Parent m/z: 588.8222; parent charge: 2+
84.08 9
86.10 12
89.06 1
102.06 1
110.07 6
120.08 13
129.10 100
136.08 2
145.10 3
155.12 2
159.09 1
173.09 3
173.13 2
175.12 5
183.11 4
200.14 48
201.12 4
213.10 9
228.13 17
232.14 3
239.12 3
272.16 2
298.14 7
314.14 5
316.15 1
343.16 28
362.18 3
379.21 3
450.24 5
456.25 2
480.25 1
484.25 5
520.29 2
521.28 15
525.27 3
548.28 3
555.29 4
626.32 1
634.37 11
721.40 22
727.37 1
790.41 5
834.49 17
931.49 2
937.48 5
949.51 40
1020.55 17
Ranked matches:
1) (cam)-VADLSLAAFGR (prob. 0.80)
Fragment annotation: 129.10 -> a1 | 200.14 -> a2 | 949.51 -> y9 | 343.16 -> b3 | 721.40 -> y7 | 1020.55 -> y10 | 228.13 -> b2 | 834.49 -> y8 | 521.28 -> y5 | 120.08 -> imm F | 86.10 -> imm L/I | 634.37 -> y6 | 298.14 -> internal DLS-H2O | 175.12 -> y1 | 450.24 -> y4 | 183.11 -> internal LS-H2O | 201.12 -> internal LS | 232.14 -> y2 | 525.27 -> b5-H2O | 379.21 -> y3 | 362.18 -> y3-NH3 | 931.49 -> y9-H2O | 456.25 -> b4 | 173.13 -> internal LS-CO | 272.16 -> internal SLA | 316.15 -> internal DLS

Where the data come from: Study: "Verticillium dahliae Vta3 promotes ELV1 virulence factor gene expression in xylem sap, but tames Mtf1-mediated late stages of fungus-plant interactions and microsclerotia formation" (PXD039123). Species of origin: Verticillium dahliae JR2. Sample conditions: strain: JR2; material: mycelium; medium: potato dextrose medium; time: 5 days growth; extract: GFP-Trap pull-down eluate. Protein digestion was performed with trypsin. For these measurements the instrument was Q Exactive HF. The software merged each recognised isotope cluster into one peak at charge 1.